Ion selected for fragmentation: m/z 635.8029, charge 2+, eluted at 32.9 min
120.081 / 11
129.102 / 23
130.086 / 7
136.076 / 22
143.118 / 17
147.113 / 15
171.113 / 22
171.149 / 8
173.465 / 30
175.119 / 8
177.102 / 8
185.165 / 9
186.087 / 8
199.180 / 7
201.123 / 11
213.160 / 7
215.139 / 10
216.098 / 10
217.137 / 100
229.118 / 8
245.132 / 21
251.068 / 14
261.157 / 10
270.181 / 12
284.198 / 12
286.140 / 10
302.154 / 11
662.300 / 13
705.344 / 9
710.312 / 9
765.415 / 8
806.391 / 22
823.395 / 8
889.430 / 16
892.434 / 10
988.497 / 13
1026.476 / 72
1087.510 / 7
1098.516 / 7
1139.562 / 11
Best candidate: MLGYTNLDSEK
How sure: 0.99
Elemental formula: C54H87N13O20S; Calculated mass: 1269.5911 Da; Precursor error: +0.1 ppm; Explained intensity: 62%; Backbone bonds with an ion: 6 of 10; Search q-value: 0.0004; Residues whose order the peaks leave open: N6-E10
Peak assignments: y1+ = 147.113, y6+ = 705.344, y7+ = 806.391, y9+ = 1026.476, y10+ = 1139.562, b2+ = 245.132, b3+ = 302.154, y1-H2O+ = 129.102, y1-NH3+ = 130.086, b6-H2O+ = 662.300, a2+ = 217.137, internal LG-CO = 143.118, internal LG = 171.113, internal LD-CO = 201.123, internal TN = 216.098, internal LD = 229.118, imm. Y = 136.076

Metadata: Proteolysis: trypsin. The fragmentation method was HCD, and the measurements were made on Orbitrap Fusion.